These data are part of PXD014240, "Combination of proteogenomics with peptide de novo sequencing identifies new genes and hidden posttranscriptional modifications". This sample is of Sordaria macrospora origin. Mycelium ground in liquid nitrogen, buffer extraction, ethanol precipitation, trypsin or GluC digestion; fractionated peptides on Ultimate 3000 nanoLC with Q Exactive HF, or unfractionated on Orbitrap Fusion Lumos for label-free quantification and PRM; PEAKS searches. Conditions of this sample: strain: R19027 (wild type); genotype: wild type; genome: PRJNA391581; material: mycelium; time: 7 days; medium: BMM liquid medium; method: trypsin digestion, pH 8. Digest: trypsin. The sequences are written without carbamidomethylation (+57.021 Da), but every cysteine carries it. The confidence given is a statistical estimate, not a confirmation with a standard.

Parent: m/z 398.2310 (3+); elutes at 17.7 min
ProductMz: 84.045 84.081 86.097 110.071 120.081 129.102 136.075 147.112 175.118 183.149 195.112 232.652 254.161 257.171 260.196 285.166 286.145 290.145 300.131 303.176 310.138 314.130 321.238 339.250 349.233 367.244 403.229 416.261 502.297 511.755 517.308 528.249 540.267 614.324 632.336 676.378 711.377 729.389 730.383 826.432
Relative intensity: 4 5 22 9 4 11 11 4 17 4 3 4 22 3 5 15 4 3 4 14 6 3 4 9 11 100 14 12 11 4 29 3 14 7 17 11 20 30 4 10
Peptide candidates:
#1 RPLPPDTLQR | 99%
Modified residues: none; Calculated monoisotopic mass: 1191.6724 Da; Matched intensity: 74%; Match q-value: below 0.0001; Neutral mass: 1191.671 Da; Residues whose order the peaks leave open: R1-P2
Fragment annotation: 84.045 [immonium Q-NH3] | 86.097 [immonium L/I] | 175.118 [y(1)] | 195.112 [internal-PP] | 232.652 [b(4)(2+)] | 254.161 [b(2)] | 285.166 [y(2)-H2O] | 303.176 [y(2)] | 310.138 [internal-PPD] | 339.250 [a(3)] | 349.233 [b(3)-H2O] | 367.244 [b(3)] | 416.261 [y(3)] | 517.308 [y(4)] | 614.324 [y(5)-H2O] | 632.336 [y(5)] | 676.378 [b(6)] | 711.377 [y(6)-H2O] | 729.389 [y(6)] | 826.432 [y(7)]